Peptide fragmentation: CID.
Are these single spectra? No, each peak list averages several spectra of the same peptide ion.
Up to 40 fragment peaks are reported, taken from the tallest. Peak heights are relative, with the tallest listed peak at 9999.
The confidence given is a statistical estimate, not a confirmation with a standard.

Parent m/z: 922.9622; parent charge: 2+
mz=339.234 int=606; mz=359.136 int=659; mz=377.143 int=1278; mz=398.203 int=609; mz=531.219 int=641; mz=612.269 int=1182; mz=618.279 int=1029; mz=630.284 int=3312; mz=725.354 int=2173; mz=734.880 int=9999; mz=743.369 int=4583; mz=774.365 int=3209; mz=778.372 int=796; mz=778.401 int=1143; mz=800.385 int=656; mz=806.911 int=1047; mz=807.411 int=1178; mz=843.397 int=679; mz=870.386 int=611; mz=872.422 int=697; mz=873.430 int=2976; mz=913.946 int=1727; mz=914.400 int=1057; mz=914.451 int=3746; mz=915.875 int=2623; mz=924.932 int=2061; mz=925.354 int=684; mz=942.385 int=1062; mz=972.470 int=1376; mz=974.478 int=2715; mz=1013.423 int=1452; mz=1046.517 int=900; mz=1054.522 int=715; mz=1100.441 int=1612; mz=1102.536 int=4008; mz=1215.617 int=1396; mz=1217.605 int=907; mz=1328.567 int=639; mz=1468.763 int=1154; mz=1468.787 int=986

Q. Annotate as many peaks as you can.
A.
y5	618.279
y7 +GV	774.365
y8 +V	873.430
y9 +T	974.478
y11 +GA	1102.536
y12 +I	1215.617
y15 +PGV	1468.787
y15^2	734.880
y16^2 +S	778.401
y17^2 +G	806.911
y18^2 +M	872.422
b4	377.143
b6 +PG	531.219
b7 +V	630.284
b8 +I	743.369
b9 +G	800.385
b11 +AT	972.470
b4-18	359.136
b7-18	612.269
b8-18	725.354
precursor-18^2	913.946
precursor-17^2	914.451
y17^2+i	807.411

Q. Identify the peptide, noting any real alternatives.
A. TMGSPGVIGATVGVDDVNR
Est. probability: 99%